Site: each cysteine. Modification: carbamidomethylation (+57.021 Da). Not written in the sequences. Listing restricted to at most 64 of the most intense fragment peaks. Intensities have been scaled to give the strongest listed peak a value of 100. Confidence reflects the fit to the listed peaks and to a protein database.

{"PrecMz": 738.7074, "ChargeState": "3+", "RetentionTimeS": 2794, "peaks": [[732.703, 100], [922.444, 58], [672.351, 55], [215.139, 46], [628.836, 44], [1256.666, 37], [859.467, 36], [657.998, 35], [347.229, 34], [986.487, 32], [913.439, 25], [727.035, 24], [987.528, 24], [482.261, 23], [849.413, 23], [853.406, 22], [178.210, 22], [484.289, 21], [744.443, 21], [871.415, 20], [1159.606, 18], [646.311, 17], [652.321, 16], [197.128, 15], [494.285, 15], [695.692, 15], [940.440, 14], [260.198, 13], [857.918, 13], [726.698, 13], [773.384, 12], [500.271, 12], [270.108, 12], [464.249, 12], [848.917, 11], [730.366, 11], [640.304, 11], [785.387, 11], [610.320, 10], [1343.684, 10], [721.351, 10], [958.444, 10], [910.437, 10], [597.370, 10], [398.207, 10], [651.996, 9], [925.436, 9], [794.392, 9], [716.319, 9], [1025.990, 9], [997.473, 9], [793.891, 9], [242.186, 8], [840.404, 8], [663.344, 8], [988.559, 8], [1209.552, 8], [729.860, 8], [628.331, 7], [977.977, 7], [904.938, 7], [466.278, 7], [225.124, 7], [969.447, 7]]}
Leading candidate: ELKEQQDSPGDKDFLHSLK - firm, 99%
Modified residues: none | Elemental formula: C96H152N26O34 | Theoretical neutral mass: 2213.0964 Da | Precursor mass error: +1.8 ppm | Intensity explained: 80%
Annotation: 732.703: precursor-H2O+++; 922.444: y16++; 672.351: y12++; 215.139: a2; 628.836: y11++; 1256.666: y11; 859.467: y7; 657.998: y17+++; 347.229: y3; 986.487: y17++; 913.439: y16-H2O++; 482.261: b4-H2O; 849.413: y15-NH3++; 853.406: b7-H2O; 484.289: y4; 744.443: y6; 871.415: b7; 1159.606: y10; 494.285: y8++; 695.692: y18+++; 940.440: b8-H2O; 260.198: y2; 857.918: y15++; 500.271: b4; 270.108: internal PGD; 848.917: y15-H2O++; 730.366: y13++ M+1; 785.387: y14-NH3++; 610.320: b5-H2O; 1343.684: y12; 721.351: y13-NH3++; 958.444: b8; 597.370: y5; 925.436: b16-H2O++; 794.392: y14++ M+1; 1025.990: b18-NH3++; 793.891: y14++; 242.186: y2-H2O; 663.344: y12-H2O++; 1209.552: b11-H2O; 729.860: y13++; 628.331: b5; 977.977: b17++; 466.278: y4-H2O; 225.124: b2-H2O; 969.447: b17-NH3++

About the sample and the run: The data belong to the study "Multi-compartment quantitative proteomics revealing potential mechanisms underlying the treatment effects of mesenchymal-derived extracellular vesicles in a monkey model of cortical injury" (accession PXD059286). The biological source of the sample is Macaca mulatta. Sample details: material: depleted plasma; health: cortical injury of primary motor cortex; time: 14 days after injury (before second infusion). For digestion, trypsin was used. Fragmentation: HCD; instrument: Orbitrap Fusion Lumos.